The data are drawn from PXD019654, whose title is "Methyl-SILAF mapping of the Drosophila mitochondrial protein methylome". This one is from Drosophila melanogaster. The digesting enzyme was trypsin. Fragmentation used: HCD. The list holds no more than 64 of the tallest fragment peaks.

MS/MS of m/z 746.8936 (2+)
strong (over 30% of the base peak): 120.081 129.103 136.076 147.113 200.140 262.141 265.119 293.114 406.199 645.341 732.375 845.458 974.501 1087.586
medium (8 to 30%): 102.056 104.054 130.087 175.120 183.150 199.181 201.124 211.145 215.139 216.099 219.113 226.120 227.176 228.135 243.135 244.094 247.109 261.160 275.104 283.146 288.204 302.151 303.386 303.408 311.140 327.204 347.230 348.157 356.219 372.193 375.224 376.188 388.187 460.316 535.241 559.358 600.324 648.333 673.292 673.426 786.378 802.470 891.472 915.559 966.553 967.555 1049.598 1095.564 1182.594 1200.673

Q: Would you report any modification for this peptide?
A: Negative.

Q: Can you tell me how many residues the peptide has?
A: 12 residues.

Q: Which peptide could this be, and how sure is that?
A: EYIIELSPMEIR (0.99)

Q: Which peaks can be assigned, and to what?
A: y8 (974.501); b2 (293.114); y9 (1087.586); y6 (732.375); imm(Y) (136.076); y7 (845.458); a2 (265.119); y5 (645.341); b3 (406.199); y1 (175.120); internal II-CO (199.181); b3-H2O (388.187); y2 (288.204); imm(M) (104.054); y10 (1200.673); internal IE (243.135); internal IIE (356.219); b5 (648.333); internal II (227.176); internal LS (201.124); b2-H2O (275.104); internal IE-CO (215.139); a1 (102.056)

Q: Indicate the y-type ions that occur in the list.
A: y1, y2, y5, y6, y7, y8, y9 and y10.

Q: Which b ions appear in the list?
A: b2, b3 and b5.